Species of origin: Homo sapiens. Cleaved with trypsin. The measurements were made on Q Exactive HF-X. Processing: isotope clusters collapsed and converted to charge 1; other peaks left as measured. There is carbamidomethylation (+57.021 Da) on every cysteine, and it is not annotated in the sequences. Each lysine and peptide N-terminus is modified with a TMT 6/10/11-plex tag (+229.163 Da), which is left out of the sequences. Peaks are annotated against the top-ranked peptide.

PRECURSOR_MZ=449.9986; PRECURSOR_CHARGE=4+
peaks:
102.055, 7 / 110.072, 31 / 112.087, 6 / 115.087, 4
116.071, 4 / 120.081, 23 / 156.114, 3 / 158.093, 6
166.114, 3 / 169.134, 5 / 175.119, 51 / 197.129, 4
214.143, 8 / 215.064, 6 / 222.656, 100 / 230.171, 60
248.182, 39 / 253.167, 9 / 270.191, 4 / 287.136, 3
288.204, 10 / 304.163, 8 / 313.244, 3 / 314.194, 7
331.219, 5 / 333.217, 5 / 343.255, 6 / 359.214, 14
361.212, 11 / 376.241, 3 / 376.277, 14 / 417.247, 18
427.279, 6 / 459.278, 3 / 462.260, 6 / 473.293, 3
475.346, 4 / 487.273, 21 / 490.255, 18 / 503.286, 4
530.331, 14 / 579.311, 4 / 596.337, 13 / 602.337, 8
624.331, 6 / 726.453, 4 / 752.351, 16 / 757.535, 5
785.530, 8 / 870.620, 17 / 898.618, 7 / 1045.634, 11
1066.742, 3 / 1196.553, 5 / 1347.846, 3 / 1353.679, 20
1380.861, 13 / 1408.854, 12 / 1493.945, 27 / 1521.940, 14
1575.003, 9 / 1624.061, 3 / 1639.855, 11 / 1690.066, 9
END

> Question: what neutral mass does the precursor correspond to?
Applying (m/z − 1.00728) × 4 yields 1795.965 Da.

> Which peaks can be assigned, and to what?
175.119 is y1 +R, 331.219 is y2 +R, 166.114 is y2++, 222.656 is y3++ +L, 1045.634 is y6 +EKD, 361.212 is b1 +M, 490.255 is b2 +E, 752.351 is b4 +FD, 1353.679 is b7 +EKD, 158.093 is y1-NH3, 314.194 is y2-NH3, 427.279 is y3-NH3, 214.143 is y3-NH3++, 333.217 is a1, 462.260 is a2, 602.337 is DEK internal, 102.055 is imm(E), 112.087 is imm(R-NH3), 120.081 is imm(F), 230.171 is tag ion

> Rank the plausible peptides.
* MEFDEKDLRR	secure

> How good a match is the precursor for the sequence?
By calculation the m/z is 449.9987, which means an error of -0.2 ppm.

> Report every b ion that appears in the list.
b1, b2, b4 and b7.